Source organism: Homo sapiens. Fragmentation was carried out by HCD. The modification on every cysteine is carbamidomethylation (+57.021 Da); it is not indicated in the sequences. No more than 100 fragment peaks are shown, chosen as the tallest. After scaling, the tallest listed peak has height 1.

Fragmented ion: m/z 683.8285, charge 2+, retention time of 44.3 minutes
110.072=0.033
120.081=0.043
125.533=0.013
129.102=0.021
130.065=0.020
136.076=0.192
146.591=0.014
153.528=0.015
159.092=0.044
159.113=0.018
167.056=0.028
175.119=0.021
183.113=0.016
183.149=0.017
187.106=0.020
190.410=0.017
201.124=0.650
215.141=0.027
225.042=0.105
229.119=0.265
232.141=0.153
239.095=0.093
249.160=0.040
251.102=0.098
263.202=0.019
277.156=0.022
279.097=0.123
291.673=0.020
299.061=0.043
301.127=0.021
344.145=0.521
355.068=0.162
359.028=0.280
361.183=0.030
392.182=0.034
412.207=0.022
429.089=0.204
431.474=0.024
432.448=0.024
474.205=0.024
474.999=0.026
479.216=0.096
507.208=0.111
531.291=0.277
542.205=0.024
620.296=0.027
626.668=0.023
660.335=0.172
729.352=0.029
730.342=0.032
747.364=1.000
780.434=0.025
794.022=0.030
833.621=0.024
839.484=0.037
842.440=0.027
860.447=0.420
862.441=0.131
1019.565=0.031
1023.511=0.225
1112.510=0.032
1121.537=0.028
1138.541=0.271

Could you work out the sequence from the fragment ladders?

The precursor has m/z 683.8285 and charge 2+, which gives a neutral mass of 1365.642 Da.

Reading the y ions from the C-terminus, with water plus a proton (19.018) as the start:
y1 175.119: +156.101 = R
y2 232.141: +57.022 = G
y3 361.183: +129.042 = E
y5 531.291: +170.108 = a gap that may be A + V, or G + L/I (this step gives no order)
y6 660.335: +129.044 = E
y7 747.364: +87.029 = S
y8 860.447: +113.083 = L/I
y9 1023.511: +163.064 = Y
y10 1138.541: +115.030 = D
From: last y ion; to: whole peptide (MH+); difference: 228.11 = a gap that may be D + L/I, or E + V, or M + P (this step gives no order)

Reading from the N-terminal end, the b series starts at a proton (1.007):
b2 229.119: +228.112 = a gap that may be D + L/I, or E + V, or M + P (this step gives no order)
b3 344.145: +115.026 = D
b4 507.208: +163.063 = Y
b5 620.296: +113.088 = L/I

What the steps support is <228.112>DYLSE<170.108>EGR; they leave the rest open. Mass does not tell L from I, so L stands for either.

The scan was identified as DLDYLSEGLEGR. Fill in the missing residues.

228.112 = DL (calculated 228.111)
170.108 = GL (calculated 170.106)
Whole peptide: calculated 1365.641 Da, measured 1365.642.

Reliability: 0.99
Fragment matches: Y immonium 136.076, y1 175.119, a2 201.124, b2 229.119, y2 232.141, int YL-CO 249.160, int DY-CO 251.102, int YL 277.156, int DY 279.097, b3 344.145, y3 361.183, int LDY 392.182, a4 479.216, b4 507.208, y5 531.291, b5 620.296, y6 660.335, y7-H2O 729.352, y7-NH3 730.342, y7 747.364, y8-H2O 842.440, y8 860.447, y9 1023.511, y10 1138.541